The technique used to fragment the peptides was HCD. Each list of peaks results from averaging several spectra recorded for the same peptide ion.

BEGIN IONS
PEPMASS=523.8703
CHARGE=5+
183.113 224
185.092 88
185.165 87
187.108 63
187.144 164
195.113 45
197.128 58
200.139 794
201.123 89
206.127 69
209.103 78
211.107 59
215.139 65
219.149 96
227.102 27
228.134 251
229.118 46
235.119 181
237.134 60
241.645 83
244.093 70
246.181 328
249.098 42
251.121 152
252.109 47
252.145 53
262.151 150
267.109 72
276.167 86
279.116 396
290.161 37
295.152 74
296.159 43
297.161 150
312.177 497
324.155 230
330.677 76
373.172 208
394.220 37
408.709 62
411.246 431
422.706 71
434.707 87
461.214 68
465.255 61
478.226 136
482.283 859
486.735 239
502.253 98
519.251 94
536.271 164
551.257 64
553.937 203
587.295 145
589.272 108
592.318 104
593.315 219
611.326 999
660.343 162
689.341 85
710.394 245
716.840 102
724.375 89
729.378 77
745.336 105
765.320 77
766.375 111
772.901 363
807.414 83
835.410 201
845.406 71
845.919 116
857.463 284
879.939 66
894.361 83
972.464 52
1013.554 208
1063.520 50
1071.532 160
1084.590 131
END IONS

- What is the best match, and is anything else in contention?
  NLGHGIHQDVPPEHAGVFVEAVHR, probability 99%

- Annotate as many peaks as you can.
  y5	611.33
y4	482.28
a2	200.14
y2	312.18
y3	411.25
y14 2+	772.90
b2	228.13
y6	710.39
b9 2+	486.74
internal PPE	324.16
y5-H2O	593.32
y9	1013.55
b16 3+	553.94
b10 2+	536.27
b10	1071.53
y5-H2O 2+	297.16
b9-NH3 2+	478.23
y10	1084.59
b14 2+	766.38
internal PPEHAG	589.27
b6	592.32
internal VE-CO	201.12
y13 2+	724.38
y4 2+	241.65
internal HA	209.10
b7	729.38
y2-NH3	295.15
internal EH	267.11
internal QD	244.09
y3 2+	206.13
internal PPEH	461.21
b17 2+	879.94
y4-NH3	465.26
internal VH	237.13
b2-NH3	211.11
internal VP	197.13
b9	972.46
internal GHG	252.11
internal VE	229.12
internal PP	195.11
internal EH-H2O	249.10
y3-NH3	394.22
internal PE	227.10

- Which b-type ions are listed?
  b2, b6, b7, b9, b10, b14, b16 and b17.

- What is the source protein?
  Uroporphyrinogen decarboxylase (hemE, P29680), residues 324 to 347.

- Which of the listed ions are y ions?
  y2, y3, y4, y5, y6, y9, y10, y13 and y14.

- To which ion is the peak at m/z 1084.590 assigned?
  m/z 1084.590, ion y10, the last 10 residues (AGVFVEAVHR), charge 1+.